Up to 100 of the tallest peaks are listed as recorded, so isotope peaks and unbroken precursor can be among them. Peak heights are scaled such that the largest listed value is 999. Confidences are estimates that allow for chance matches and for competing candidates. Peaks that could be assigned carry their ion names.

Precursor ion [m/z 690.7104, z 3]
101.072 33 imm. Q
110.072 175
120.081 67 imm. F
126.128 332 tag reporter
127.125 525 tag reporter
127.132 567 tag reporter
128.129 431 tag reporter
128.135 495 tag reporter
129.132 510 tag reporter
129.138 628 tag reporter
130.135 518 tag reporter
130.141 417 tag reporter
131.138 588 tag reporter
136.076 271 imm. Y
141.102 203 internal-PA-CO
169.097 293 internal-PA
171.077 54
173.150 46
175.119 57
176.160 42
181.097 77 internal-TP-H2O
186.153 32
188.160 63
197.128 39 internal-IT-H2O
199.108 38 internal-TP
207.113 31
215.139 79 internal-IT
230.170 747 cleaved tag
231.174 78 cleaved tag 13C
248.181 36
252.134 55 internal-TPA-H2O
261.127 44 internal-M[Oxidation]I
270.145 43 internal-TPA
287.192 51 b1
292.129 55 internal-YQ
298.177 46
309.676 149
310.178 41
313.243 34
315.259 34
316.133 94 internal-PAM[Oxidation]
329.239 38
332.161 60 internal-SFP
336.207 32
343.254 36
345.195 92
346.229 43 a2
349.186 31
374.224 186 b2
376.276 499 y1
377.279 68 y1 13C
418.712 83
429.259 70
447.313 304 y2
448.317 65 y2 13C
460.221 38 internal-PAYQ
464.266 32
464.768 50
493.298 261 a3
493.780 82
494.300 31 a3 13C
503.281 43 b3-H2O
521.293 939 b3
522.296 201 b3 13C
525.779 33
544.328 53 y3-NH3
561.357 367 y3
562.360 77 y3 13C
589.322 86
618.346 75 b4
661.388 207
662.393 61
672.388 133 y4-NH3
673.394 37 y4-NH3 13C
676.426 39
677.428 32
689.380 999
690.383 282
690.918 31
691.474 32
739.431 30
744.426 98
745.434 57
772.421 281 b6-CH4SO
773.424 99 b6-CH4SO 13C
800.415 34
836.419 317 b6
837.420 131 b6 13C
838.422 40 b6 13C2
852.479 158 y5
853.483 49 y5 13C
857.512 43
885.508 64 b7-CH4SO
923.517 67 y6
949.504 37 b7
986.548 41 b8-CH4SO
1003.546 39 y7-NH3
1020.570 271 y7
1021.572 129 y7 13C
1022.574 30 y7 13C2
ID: [TMT6plex]-GSFPAM[Oxidation]ITPAYQNAK[TMT6plex]
Probability: 0.99
Alternatives: n/a
Matched intensity: 78%
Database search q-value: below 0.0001
Species: Mus musculus
Observed mass: 2069.109 Da

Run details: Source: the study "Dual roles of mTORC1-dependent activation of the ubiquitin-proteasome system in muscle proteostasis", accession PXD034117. The sample was taken from Mus musculus. Sample details: material: skeletal muscle. Peptides were produced with trypsin as the protease. The instrument in this experiment was Q Exactive HF.